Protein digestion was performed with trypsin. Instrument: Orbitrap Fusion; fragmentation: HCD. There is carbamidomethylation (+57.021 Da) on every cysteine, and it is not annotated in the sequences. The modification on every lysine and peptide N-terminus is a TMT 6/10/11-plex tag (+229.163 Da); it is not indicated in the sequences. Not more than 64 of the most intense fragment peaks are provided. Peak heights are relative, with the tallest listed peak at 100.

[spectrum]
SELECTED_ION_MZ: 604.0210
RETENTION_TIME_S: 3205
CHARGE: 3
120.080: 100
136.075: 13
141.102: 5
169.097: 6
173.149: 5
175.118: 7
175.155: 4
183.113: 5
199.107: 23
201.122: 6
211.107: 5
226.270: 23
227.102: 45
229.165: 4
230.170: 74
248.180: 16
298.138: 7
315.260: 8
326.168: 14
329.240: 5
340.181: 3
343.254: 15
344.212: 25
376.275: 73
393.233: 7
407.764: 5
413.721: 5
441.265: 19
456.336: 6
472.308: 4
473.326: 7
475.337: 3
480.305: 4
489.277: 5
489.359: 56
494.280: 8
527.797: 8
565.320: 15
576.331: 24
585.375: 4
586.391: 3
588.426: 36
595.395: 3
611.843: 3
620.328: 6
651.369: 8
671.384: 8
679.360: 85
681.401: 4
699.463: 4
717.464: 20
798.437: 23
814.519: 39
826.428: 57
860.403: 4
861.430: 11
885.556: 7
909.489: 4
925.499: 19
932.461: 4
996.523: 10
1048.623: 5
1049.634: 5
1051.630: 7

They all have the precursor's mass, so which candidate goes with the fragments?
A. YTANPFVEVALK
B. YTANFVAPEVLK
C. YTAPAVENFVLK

The answer is YTANFVAPEVLK, option B.

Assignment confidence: confident, 99%
Peaks accounted for: 120.080 is imm. F | 136.075 is imm. Y | 141.102 is int. AP-CO | 169.097 is int. AP | 199.107 is int. PE-CO | 227.102 is int. PE | 230.170 is intact tag | 298.138 is int. APE | 326.168 is int. PEV | 376.275 is y_1+ | 393.233 is b_1+ | 407.764 is y_5++ | 489.359 is y_2+ | 494.280 is b_2+ | 565.320 is b_3+ | 588.426 is y_3+ | 679.360 is b_4+ | 699.463 is y_4-H2O+ | 717.464 is y_4+ | 798.437 is a_5+ | 814.519 is y_5+ | 826.428 is b_5+ | 885.556 is y_6+ | 925.499 is b_6+ | 996.523 is b_7+